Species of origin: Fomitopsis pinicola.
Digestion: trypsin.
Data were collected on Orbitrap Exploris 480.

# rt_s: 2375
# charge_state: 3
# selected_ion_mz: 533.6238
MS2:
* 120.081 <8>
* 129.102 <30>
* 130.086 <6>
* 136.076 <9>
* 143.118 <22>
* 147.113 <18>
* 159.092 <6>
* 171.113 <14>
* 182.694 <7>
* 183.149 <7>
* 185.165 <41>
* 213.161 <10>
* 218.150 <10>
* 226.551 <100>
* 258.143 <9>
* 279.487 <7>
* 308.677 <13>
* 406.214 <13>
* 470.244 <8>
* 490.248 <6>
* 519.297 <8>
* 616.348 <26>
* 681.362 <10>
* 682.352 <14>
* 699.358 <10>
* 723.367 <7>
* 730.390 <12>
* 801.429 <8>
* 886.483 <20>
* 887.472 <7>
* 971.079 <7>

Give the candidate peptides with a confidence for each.
QKELEAVANPIMQK (prob. 99%)

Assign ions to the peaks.
- y1, 147.113
- y3, 406.214
- y4, 519.297
- y5, 616.348
- y5++, 308.677
- y6, 730.390
- y7, 801.429
- y1-H2O, 129.102
- y1-NH3, 130.086
- y2-NH3, 258.143
- b6-H2O, 681.362
- PIMQ internal, 470.244

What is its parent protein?
Transcriptional coregulator SSA1 (FOMPIDRAFT_1021155, S8ET35, Fomitopsis schrenkii), residues 595 to 608.